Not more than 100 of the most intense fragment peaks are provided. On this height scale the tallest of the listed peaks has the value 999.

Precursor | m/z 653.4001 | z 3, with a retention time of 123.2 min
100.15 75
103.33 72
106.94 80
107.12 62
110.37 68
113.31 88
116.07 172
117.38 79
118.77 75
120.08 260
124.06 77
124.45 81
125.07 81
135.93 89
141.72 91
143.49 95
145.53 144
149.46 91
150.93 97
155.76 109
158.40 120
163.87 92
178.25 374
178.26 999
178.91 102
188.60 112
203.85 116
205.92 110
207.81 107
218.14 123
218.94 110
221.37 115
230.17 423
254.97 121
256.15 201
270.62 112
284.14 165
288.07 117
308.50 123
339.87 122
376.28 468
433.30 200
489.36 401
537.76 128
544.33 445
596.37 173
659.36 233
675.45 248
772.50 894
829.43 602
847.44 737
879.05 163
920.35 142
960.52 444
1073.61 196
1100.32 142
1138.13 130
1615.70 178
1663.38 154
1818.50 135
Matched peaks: [(376.28, "y1 +K(+229.16)"), (489.36, "y2 +L"), (675.45, "y3 +W"), (772.50, "y4 +P"), (544.33, "b4"), (659.36, "b5 +D"), (847.44, "b7 +TS"), (960.52, "b8 +I"), (1073.61, "b9 +I"), (829.43, "b7-H2O"), (230.17, "tag ion")]
ID: (+229.16)-SGGLDTSIIIPWLK(+229.16) (0.99)
PTMs: a TMT 6/10/11-plex tag on the N-terminus and a TMT 6/10/11-plex tag on K14
Chemical formula: C86[13C]8H154N18[15N]2O24
Precursor error: +6.7 ppm
Explained intensity: 42%
Bonds covered: 9 of 13
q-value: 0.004
Protein match: Argininosuccinate synthase (argG, B8FWX2)
Position in protein: 9-22
Protein's organism: Desulfitobacterium hafniense
Precursor neutral mass: 1957.178 Da
Peptide ends: one end was not made by the enzyme

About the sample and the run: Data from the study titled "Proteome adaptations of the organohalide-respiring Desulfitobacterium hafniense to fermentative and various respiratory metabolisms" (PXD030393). Organism(s): Desulfitobacterium hafniense DCB-2. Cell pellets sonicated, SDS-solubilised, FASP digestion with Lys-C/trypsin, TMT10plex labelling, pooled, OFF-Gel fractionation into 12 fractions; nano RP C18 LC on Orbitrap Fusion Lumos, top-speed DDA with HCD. Sample conditions: strain: DCB-2; material: cells; extract: OFF-Gel peptide fraction; fraction: 07. Proteolysis was carried out with trypsin. Setup: Orbitrap Fusion Lumos, HCD.